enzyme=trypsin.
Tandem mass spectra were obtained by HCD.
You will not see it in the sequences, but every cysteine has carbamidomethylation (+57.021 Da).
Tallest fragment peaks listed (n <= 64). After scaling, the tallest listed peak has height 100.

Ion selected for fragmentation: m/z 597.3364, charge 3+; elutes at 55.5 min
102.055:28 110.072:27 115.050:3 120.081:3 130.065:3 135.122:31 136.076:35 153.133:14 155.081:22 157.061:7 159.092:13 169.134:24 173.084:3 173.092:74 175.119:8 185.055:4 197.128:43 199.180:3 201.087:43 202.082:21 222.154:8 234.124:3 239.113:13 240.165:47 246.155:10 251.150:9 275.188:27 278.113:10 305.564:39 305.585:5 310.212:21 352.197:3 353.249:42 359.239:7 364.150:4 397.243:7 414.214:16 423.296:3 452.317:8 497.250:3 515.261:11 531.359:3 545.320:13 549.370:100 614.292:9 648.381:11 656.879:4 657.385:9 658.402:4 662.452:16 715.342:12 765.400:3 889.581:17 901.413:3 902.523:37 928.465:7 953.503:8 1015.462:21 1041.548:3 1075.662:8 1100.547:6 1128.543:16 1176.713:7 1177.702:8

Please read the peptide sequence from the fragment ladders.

Neutral mass 1788.987 Da (precursor m/z 597.3364, 3+).

y ladder as read from the C-terminus, with water plus a proton (19.018) as the base:
y1 153.133: +134.115 = K(+6.02)
y2 240.165: +87.032 = S
y3 353.249: +113.084 = L/I
y4 452.317: +99.068 = V
y5 549.370: +97.053 = P
y6 662.452: +113.082 = L/I
y(n) 889.581: +227.129 = tentatively A + R, or L/I + N, or Q + V, order unknown
y(n) 1075.662: +186.081 = W
y(n) 1176.713: +101.051 = T
Gap from the last y ion to MH+: 613.28 = a gap, not read here

The b-ion series, read from the N-terminus, with a start of 1.007 (one proton):
b2 201.087: +200.080 = tentatively A + E, order unknown
b3 364.150: +163.063 = Y
b5 614.292: +250.142 = tentatively H + L/I, order unknown
b6 715.342: +101.050 = T
b7 901.413: +186.071 = W
b(n) 1015.462: +114.049 = a gap consistent with N, or G + G
b(n) 1128.543: +113.081 = L/I

That gives [200.080]Y[250.142]TW[114.049]LLPVLSK[Label:13C(6)]; these steps do not settle the rest. Any L could be I.

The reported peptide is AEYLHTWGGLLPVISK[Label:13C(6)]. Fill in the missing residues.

AE accounts for the 200.080 gap (calc. 200.080).
LH accounts for the 250.142 gap (calc. 250.143).
GG accounts for the 114.049 gap (calc. 114.043).
The whole peptide comes to 1788.987 Da, against 1788.987 measured.

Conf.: 99%
What each peak is:
- imm(E), 102.06
- imm(H), 110.07
- internal GG, 115.05
- y1-H2O, 135.12
- imm(Y), 136.08
- y1, 153.13
- imm(W), 159.09
- internal PV-CO, 169.13
- a2, 173.09
- internal PV, 197.13
- b2, 201.09
- y2-H2O, 222.15
- internal HT, 239.11
- y2, 240.17
- internal LH, 251.15
- y5^2, 275.19
- internal LPV, 310.21
- internal LHT, 352.20
- y3, 353.25
- b3, 364.15
- internal PVIS, 397.24
- internal YLH, 414.21
- internal LLPV, 423.30
- y4, 452.32
- internal YLHT, 515.26
- y5-H2O, 531.36
- y5, 549.37
- b5, 614.29
- y12-H2O^2, 648.38
- y12^2, 657.39
- y6, 662.45
- b6, 715.34
- y9, 889.58
- b7, 901.41
- b9, 1015.46
- y10, 1075.66
- a10, 1100.55
- b10, 1128.54
- y11, 1176.71
- y11 isotope, 1177.70